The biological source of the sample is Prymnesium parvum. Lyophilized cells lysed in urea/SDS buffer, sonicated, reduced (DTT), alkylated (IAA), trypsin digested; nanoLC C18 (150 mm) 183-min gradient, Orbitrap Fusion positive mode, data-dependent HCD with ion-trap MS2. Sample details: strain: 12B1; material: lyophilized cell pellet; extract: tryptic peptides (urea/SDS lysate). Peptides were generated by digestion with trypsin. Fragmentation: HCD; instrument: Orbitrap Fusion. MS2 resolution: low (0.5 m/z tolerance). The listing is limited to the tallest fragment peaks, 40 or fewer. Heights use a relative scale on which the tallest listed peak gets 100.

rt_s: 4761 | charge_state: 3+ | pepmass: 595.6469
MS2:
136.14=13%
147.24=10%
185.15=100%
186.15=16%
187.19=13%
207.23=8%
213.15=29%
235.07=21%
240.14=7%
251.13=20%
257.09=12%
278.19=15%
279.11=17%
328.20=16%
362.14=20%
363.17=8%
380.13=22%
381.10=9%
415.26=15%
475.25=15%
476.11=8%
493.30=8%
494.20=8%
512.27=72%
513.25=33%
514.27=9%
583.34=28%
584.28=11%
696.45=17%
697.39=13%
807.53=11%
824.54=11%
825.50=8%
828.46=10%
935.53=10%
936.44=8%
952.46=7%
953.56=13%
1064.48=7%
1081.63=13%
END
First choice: VLDYTLQQQLAPHMK
Estimated confidence: very high, 99%
Chemical formula: C80H129N21O23S
Monoisotopic mass: 1783.9291 Da
Precursor mass error: -5.7 ppm
Cleavages seen: 10 of 14
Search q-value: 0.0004
Protein match: inositol-3-phosphate synthase (AB1Y20_023734, A0AB34JEP3)
Observed mass: 1783.919 Da
Stretches of unproven order: V1-L2, Y4-Q7
Peaks accounted for: a2 = 185.15; y4 = 512.27; b2 = 213.15; y5 = 583.34; y6 = 696.45; b3 = 328.20; y3 = 415.26; y2 = 278.19; Y immonium = 136.14; y7 = 824.54; y5 isotope = 584.28; y1 = 147.24; y8-NH3 = 935.53; y4-H2O = 494.20; y8 = 952.46